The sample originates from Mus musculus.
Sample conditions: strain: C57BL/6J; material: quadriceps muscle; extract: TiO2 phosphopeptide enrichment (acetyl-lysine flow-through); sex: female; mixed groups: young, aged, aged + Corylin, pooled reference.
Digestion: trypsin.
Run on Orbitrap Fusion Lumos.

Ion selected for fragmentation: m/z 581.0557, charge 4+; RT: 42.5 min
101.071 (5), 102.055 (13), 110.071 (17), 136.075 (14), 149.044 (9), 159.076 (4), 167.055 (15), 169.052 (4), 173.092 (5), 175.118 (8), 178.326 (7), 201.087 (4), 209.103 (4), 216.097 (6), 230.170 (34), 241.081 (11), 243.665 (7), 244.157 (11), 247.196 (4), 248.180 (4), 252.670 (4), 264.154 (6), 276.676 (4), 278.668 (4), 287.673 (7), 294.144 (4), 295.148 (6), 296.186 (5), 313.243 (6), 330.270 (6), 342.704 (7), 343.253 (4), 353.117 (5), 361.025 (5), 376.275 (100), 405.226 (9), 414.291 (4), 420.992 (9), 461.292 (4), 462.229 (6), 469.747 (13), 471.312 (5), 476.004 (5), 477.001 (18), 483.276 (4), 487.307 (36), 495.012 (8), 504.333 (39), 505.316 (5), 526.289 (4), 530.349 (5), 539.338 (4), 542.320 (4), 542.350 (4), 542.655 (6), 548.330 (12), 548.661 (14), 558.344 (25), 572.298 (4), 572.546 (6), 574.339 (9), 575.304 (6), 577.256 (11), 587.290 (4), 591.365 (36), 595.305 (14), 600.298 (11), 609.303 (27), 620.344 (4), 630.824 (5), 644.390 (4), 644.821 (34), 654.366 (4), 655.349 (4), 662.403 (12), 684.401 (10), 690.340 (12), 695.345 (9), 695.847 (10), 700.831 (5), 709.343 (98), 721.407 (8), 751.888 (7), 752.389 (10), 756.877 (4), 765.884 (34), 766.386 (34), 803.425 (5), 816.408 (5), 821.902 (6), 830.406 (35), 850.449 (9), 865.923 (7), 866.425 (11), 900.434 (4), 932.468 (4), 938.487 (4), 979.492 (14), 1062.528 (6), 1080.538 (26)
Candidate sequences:
- [TMT6plex]-QK[Lactyl]YEETHAELEASQK[TMT6plex] (prob. 75%)
Measured neutral mass: 2320.194 Da
Matched peaks: 101.07 -> imm. Q | 102.06 -> imm. E | 110.07 -> imm. H | 136.08 -> imm. Y | 159.08 -> internal-AS | 173.09 -> internal-AE-CO | 201.09 -> internal-AE | 209.10 -> internal-HA | 216.10 -> internal-SQ | 230.17 -> whole tag | 244.16 -> y2-NH3++ | 252.67 -> y2++ | 287.67 -> y3-NH3++ | 296.19 -> y3++ | 376.28 -> y1 | 487.31 -> y2-NH3 | 504.33 -> y2 | 530.35 -> a2 | 558.34 -> b2 | 574.34 -> y3-NH3 | 591.37 -> y3 | 600.30 -> b7-H2O++ | 609.30 -> b7++ | 644.39 -> y4-H2O | 644.82 -> b8++ | 662.40 -> y4 | 700.83 -> b9-NH3++ | 709.34 -> b9++ | 721.41 -> b3 | 756.88 -> b10-H2O++ | 765.88 -> b10++ | 766.39 -> b10++ iso1 | 830.41 -> b11++ | 850.45 -> b4 | 865.92 -> b12++ | 866.43 -> b12++ iso1 | 900.43 -> b13-H2O++ | 979.49 -> b5 | 1062.53 -> b6-H2O | 1080.54 -> b6